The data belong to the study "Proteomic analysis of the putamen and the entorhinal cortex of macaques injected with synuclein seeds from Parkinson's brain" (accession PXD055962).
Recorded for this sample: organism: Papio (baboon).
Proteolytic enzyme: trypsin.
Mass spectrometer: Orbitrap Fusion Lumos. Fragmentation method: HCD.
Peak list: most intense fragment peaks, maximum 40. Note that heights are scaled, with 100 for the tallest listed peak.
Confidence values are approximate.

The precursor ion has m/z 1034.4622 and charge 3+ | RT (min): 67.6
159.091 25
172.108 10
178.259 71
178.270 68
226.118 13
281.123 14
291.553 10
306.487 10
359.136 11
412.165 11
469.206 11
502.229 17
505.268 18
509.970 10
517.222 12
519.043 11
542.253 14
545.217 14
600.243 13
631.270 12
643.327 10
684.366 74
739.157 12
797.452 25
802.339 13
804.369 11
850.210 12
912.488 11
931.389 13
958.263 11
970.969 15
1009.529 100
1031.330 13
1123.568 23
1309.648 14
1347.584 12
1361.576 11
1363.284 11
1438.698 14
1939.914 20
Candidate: STSGPGMPM[Oxidation]NWPQFEEWNPDLPHTTTK (85%); alternatively STSGPGM[Oxidation]PMNWPQFEEWNPDLPHTTTK (5%)
The doubt is over which residue is modified.
Modifications: oxidation on M9; Formula: C137H197N35O44S2; Share of listed intensity explained: 52%; Protein: Protein kinase C and casein kinase substrate in neurons protein 1 (PACSIN1, A0A096NHL6); Protein positions: 289-315; Residues the ladder does not order: S1-W11, P12-E15, P22-K27
Peak annotations (top candidate): 159.091 [Imm-W], 226.118 [internal PQ], 359.136 [internal PM[Oxidation]N], 469.206 [b6-H2O], 502.229 [internal PQFE], 505.268 [y9²⁺], 545.217 [internal PM[Oxidation]NW], 600.243 [b7-H2O], 631.270 [internal PQFEE], 684.366 [y6], 797.452 [y7], 912.488 [y8], 1009.529 [y9], 1123.568 [y10], 1309.648 [y11], 1438.698 [y12], 1939.914 [y16]